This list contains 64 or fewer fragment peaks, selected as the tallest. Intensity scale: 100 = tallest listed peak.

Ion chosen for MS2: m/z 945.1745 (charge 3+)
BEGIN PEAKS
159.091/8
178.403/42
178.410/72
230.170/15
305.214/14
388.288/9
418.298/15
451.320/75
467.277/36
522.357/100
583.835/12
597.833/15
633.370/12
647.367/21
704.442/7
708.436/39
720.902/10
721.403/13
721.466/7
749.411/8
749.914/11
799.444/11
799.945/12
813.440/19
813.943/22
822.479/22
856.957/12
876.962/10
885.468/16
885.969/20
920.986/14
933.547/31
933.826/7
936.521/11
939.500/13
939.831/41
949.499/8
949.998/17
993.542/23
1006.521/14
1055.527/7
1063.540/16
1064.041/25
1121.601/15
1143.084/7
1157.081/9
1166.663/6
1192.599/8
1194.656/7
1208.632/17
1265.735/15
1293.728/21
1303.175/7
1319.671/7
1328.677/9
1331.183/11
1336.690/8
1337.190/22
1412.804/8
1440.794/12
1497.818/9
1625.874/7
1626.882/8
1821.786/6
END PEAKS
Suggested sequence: [+304.2071]-IFRPDNFVFGQSGAGNNWAK[+304.2071]
Assignment confidence: secure
Elemental formula: C118[13C]14H195N31[15N]4O34
Calculated mass: 2832.4957 Da
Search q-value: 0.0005
Precursor neutral mass: 2832.502 Da
Peptide ends: one end was not made by the enzyme
Residues the ladder does not order: F2-R3, P4-D5, N6-F7
Marked peaks:
- imm. W, 159.091
- whole tag, 305.214
- b1, 418.298
- y1, 451.320
- b5++, 467.277
- y2, 522.357
- b7++, 597.833
- b8++, 647.367
- b3-NH3, 704.442
- y3, 708.436
- b9++, 720.902
- b9++ isotope, 721.403
- b3, 721.466
- b10++, 749.411
- b10++ isotope, 749.914
- b11++, 813.440
- b11++ isotope, 813.943
- y4, 822.479
- b12++, 856.957
- b13-NH3++, 876.962
- b13++, 885.468
- b13++ isotope, 885.969
- b14++, 920.986
- b5, 933.547
- y5, 936.521
- precursor-NH3+++, 939.500
- precursor-NH3+++ isotope, 939.831
- b15++, 949.499
- b15++ isotope, 949.998
- y6, 993.542
- b16++, 1006.521
- b17++, 1063.540
- b17++ isotope, 1064.041
- y8, 1121.601
- a7, 1166.663
- b7, 1194.656
- y9, 1208.632
- a8, 1265.735
- b8, 1293.728
- y10-NH3, 1319.671
- y10, 1336.690
- a9, 1412.804
- b9, 1440.794
- b10, 1497.818
- b11, 1625.874
- b11 isotope, 1626.882

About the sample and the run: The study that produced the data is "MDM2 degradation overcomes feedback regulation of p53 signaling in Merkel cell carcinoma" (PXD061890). The biological source of the sample is Homo sapiens. Proteolysis: trypsin. Instrument: Orbitrap Fusion Lumos (fragmentation by HCD).